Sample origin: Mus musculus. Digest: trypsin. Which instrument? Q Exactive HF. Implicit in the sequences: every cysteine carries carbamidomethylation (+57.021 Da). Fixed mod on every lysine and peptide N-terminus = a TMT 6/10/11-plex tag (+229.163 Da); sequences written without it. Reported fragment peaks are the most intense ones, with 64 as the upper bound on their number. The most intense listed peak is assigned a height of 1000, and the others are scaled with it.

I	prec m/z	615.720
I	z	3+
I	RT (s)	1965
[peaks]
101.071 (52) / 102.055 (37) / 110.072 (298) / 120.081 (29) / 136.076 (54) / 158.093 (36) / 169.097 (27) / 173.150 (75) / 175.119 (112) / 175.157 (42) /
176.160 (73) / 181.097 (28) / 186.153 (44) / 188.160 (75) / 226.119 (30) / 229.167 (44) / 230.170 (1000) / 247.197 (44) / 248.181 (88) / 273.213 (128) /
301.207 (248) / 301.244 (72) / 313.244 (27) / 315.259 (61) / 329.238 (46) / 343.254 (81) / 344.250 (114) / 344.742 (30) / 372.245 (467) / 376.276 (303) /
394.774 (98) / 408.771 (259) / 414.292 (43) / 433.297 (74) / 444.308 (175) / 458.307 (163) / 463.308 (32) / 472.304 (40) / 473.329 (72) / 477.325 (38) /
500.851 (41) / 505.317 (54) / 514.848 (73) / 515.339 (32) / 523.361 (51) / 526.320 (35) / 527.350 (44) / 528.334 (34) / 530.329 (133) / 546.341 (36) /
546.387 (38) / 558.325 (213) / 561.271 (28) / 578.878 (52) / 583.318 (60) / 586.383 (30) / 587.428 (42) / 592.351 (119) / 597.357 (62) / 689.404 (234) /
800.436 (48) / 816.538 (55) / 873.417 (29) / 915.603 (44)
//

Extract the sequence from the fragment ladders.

Since the precursor at m/z 615.720 has charge 3+, its neutral mass is 1844.138 Da.

The y series goes from the C-terminus, and its starting value is water plus a proton (19.018):
y1 376.276: +357.258 = K(+229.16)
y2 505.317: +129.041 = E
y3 592.351: +87.034 = S
y4 689.404: +97.053 = P
Subtracting the last y ion from MH+: 1155.74 = an unread stretch

We read the b series from the N-terminus, starting from a proton (1.007):
b1 587.428: +586.421 = K(+229.16) with the terminal +229.16
b3 816.538: +229.110 = perhaps Q + T (order unknown)
b4 915.603: +99.065 = V

From b 915.603, y 689.404 and the neutral mass: 241.15 = perhaps L/I + Q (order unknown)

Sequence with mass gaps: K<gap 229.110>V<gap 241.15>PSEK.

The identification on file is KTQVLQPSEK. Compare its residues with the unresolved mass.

TQ weighs 229.106, for the gap of 229.110.
LQ weighs 241.143, for the gap of 241.15.
The whole peptide comes to 1844.134 Da, against 1844.138 measured.

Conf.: firm, 99%
Peaks accounted for: 376.28: y1 | 505.32: y2 | 592.35: y3 | 689.40: y4 | 587.43: b1 | 344.74: b2++ | 816.54: b3 | 408.77: b3++ | 915.60: b4 | 458.31: b4++ | 514.85: b5++ | 578.88: b6++ | 800.44: y5-NH3 | 101.07: imm(Q) | 102.06: imm(E) | 230.17: whole tag